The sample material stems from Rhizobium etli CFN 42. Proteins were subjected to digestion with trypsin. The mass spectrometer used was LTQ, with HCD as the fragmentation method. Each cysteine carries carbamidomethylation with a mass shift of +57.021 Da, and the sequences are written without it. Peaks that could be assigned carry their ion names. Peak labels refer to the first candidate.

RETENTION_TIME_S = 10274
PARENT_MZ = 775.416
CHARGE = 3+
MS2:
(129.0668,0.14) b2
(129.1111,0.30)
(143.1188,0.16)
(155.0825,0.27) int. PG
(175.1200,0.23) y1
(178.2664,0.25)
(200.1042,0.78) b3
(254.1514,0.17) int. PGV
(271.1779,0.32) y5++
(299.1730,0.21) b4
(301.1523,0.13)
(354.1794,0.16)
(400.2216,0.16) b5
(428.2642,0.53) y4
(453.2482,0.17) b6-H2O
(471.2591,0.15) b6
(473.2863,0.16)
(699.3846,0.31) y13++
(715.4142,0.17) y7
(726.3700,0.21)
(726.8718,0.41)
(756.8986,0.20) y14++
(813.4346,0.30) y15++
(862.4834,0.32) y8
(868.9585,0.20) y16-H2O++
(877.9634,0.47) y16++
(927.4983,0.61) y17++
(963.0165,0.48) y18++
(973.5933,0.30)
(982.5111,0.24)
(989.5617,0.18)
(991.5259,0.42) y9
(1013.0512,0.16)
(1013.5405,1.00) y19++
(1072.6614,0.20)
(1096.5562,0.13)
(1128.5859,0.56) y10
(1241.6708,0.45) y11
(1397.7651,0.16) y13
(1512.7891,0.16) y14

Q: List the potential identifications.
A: GAAVTAVQ[+0.9840]IDGVLHEFSSIPGVR
Estimated probability: 0.99

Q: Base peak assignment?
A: It is y19++ at m/z 1013.5405: the last 19 residues (TAVQIDGVLHEFSSIPGVR), charge 2+.

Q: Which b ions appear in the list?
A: b2, b3, b4, b5 and b6.

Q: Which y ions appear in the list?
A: y1, y4, y5, y7, y8, y9, y10, y11, y13, y14, y15, y16, y17, y18 and y19.

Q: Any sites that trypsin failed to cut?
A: There are none.